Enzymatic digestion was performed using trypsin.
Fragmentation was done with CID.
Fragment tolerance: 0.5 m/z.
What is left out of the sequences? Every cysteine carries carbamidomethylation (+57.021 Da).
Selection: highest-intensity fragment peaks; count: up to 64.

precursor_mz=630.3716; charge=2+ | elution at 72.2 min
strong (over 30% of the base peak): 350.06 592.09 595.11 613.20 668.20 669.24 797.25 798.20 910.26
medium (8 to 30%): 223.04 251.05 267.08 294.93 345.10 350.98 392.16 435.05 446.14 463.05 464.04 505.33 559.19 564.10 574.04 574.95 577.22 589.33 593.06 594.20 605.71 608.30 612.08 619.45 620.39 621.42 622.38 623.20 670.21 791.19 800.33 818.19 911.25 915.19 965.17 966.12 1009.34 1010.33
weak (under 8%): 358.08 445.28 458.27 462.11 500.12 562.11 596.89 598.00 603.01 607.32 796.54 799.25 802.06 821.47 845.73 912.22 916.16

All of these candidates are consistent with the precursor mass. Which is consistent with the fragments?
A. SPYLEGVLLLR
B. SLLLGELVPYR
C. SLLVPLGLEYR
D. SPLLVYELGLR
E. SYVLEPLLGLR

Option E, SYVLEPLLGLR.

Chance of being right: 99%
Matched peaks:
a(2)	223.04
b(2)	251.05
y(3)	345.10
b(3)	350.06
b(3) M+1	350.98
a(4)	435.05
y(4)	458.27
b(4)	463.05
y(9)^2	505.33
b(5)-H2O	574.04
b(5)-H2O M+1	574.95
b(5)	592.09
b(5) M+1	593.06
p-H2O^2	621.42
y(6)	668.20
y(6) M+1	669.24
y(7)	797.25
b(7)	802.06
y(8)	910.26
y(8) M+1	911.25
b(8)	915.19
b(8) M+1	916.16
y(9)	1009.34
y(9) M+1	1010.33